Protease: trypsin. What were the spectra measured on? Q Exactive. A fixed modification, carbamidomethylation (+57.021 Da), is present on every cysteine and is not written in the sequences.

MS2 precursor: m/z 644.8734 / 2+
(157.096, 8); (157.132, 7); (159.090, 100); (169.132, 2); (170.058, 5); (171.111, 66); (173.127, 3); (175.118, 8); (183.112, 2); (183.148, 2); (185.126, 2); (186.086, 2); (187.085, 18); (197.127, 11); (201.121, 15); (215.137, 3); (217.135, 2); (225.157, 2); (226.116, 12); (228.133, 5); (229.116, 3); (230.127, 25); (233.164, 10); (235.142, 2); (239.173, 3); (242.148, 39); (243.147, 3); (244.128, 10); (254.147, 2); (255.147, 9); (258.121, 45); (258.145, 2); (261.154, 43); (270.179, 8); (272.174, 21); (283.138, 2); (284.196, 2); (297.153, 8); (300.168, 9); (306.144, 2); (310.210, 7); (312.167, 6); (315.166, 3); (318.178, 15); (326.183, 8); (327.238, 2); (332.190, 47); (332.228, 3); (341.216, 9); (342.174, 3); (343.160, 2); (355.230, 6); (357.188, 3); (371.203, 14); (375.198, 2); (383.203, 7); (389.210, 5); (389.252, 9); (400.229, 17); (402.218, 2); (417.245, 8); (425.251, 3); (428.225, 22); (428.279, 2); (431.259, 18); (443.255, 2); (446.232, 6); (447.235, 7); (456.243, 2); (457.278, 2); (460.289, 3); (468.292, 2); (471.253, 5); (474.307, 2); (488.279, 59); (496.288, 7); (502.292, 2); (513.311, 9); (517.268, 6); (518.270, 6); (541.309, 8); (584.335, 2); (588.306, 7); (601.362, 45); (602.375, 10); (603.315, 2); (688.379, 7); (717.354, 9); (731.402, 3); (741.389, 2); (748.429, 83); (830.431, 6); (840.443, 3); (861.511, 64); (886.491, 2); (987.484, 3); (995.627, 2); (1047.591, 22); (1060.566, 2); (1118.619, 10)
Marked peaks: 261.154 [y(2)] | 332.190 [y(3)] | 431.259 [y(4)] | 488.279 [y(5)] | 601.362 [y(6)] | 748.429 [y(7)] | 861.511 [y(8)] | 1047.591 [y(9)] | 1118.619 [y(10)] | 171.111 [b(2)] | 242.148 [b(3)] | 428.225 [b(4)] | 541.309 [b(5)] | 688.379 [b(6)] | 244.128 [y(2)-NH3] | 315.166 [y(3)-NH3] | 471.253 [y(5)-NH3] | 584.335 [y(6)-NH3] | 731.402 [y(7)-NH3] | 400.229 [a(4)] | 513.311 [a(5)] | 157.096 [int GV] | 157.132 [int LA-CO] | 185.126 [int LA] | 186.086 [int AN] | 228.133 [int GVA] | 230.127 [int AW-CO] | 258.121 [int AW] | 270.179 [int LGV] | 272.174 [int WL-CO] | 300.168 [int WL] | 318.178 [int FLG] | 341.216 [int LGVA] | 342.174 [int GVAN] | 371.203 [int LAW] | 417.245 [int FLGV] | 447.235 [int WLF] | 518.270 [int AWLF] | 159.090 [immonium W]
Candidates:
* GLAWLFLGVANK | 99%
Modified residues: none
Molecular formula: C63H97N15O14
Precursor mass error: -1.3 ppm
Neutral mass: 1287.732 Da
Order taken from the database: G1-L2, N11-K12
Likely also present: VPISASDVAM(+15.99)LLEAAGVDR/3 at m/z 644.00, with 175.118 [y(1)] | 197.127 [b(2)] | 310.210 [b(3)] | 389.210 [y(3)] | 446.232 [y(4)] | 517.268 [y(5)] | 588.306 [y(6)] | 830.431 [y(8)] | 840.443 [b(9)]